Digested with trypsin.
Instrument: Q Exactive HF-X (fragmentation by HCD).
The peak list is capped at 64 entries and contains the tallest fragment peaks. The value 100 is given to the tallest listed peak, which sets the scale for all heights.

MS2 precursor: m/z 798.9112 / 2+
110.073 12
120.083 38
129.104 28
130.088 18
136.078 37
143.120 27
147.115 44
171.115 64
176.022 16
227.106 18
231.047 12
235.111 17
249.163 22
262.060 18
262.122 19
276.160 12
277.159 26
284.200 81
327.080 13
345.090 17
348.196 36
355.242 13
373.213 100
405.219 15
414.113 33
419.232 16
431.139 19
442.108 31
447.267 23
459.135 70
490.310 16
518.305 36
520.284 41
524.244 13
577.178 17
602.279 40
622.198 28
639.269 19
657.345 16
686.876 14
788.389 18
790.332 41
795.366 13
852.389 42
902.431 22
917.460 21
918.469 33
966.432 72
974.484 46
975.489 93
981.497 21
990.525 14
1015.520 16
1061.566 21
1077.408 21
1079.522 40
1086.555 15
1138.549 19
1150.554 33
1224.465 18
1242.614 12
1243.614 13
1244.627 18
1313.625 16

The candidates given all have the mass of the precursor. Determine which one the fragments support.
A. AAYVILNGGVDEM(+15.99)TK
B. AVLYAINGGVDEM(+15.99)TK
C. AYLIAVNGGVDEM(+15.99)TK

The answer is B.

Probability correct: 99%
Peak assignments:
| m/z | ion |
|---|---|
| 147.115 | y1 |
| 524.244 | y4 |
| 639.269 | y5 |
| 795.366 | y7 |
| 852.389 | y8 |
| 966.432 | y9 |
| 1079.522 | y10 |
| 1150.554 | y11 |
| 1313.625 | y12 |
| 171.115 | b2 |
| 284.200 | b3 |
| 447.267 | b4 |
| 518.305 | b5 |
| 129.104 | y1-H2O |
| 130.088 | y1-NH3 |
| 788.389 | y8-CH4SO |
| 902.431 | y9-CH4SO |
| 1015.520 | y10-CH4SO |
| 1086.555 | y11-CH4SO |
| 143.120 | a2 |
| 490.310 | a5 |
| 348.196 | int LYA |
| 136.078 | imm Y |